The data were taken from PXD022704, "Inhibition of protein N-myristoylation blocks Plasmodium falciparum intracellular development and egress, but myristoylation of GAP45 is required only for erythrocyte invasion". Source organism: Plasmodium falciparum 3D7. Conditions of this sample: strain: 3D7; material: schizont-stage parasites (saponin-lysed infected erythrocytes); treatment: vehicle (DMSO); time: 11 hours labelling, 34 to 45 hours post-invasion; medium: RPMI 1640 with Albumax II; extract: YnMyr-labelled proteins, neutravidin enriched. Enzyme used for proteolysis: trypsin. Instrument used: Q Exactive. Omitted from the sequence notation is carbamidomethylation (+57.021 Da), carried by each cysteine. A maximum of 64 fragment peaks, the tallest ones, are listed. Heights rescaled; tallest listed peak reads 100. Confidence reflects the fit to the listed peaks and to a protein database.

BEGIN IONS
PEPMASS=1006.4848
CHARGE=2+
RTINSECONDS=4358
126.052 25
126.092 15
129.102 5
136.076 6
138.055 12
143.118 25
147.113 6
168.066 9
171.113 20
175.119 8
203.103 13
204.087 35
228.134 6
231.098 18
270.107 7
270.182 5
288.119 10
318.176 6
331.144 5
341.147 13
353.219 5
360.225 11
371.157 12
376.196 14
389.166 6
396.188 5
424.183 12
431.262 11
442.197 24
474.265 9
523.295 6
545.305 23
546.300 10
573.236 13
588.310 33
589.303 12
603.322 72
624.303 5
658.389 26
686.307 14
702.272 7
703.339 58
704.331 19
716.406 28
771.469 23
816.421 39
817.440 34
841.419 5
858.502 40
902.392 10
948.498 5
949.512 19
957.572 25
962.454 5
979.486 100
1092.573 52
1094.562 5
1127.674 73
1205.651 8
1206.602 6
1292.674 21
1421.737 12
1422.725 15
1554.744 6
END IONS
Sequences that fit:
1. TEGTAMESLLYLN(deam)NNNVK: 80%
2. TEGTAMESLLYLNN(deam)NNVK: 15%
The peaks do not settle the modification site.
From protein: Merozoite surface protein P92 (PF92, Q8ID66); Observed mass: 2010.955 Da
Assignments for the leading candidate: {"129.10": "y1-H2O", "136.08": "immonium Y", "147.11": "y1", "203.10": "a2", "231.10": "b2", "270.11": "b3-H2O", "288.12": "b3", "360.23": "y3", "371.16": "b4-H2O", "389.17": "b4", "442.20": "b5-H2O", "474.27": "y4", "573.24": "b6-H2O", "588.31": "y5", "686.31": "y6-NH3", "702.27": "b7-H2O", "703.34": "y6", "816.42": "y7", "902.39": "b9-H2O", "962.45": "y8-NH3", "979.49": "y8", "1092.57": "y9", "1205.65": "y10", "1292.67": "y11", "1421.74": "y12"}